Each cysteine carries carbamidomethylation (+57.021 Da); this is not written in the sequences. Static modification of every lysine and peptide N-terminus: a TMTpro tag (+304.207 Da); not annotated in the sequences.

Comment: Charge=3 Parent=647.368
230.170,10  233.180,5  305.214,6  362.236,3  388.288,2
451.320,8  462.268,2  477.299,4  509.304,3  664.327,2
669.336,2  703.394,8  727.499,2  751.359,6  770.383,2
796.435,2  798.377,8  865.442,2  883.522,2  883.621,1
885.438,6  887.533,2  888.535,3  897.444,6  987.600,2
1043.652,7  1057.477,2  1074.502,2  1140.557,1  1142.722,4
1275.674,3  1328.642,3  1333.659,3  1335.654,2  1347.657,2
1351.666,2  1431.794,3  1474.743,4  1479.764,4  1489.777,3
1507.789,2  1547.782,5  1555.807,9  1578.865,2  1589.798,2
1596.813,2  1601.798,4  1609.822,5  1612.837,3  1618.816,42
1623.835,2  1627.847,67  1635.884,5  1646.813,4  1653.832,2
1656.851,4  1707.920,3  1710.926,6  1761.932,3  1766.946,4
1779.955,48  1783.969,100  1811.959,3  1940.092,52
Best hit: GFCEVCKK [90%]
Bonds covered: 7 of 7; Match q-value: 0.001; From protein: Prosaposin (Psap, P10960); Residues the ladder does not order: none
Peak assignments: 451.320 [y1] | 883.621 [y2] | 1043.652 [y3] | 1142.722 [y4] | 1431.794 [y6] | 1578.865 [y7] | 362.236 [b1] | 509.304 [b2] | 669.336 [b3] | 798.377 [b4] | 897.444 [b5] | 1057.477 [b6] | 1489.777 [b7] | 770.383 [a4] | 1940.092 [precursor] | 305.214 [tag ion]

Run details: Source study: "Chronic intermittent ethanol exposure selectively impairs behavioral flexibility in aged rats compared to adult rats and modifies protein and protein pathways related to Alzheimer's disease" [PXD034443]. Sample from Rattus norvegicus. The sample: material: hippocampus; time: young adult (8 weeks old at start); tmt mix: ethanol gavage and water gavage rats; fraction: 13. Digestion of the proteins employed trypsin. Instrument of acquisition: Q Exactive HF.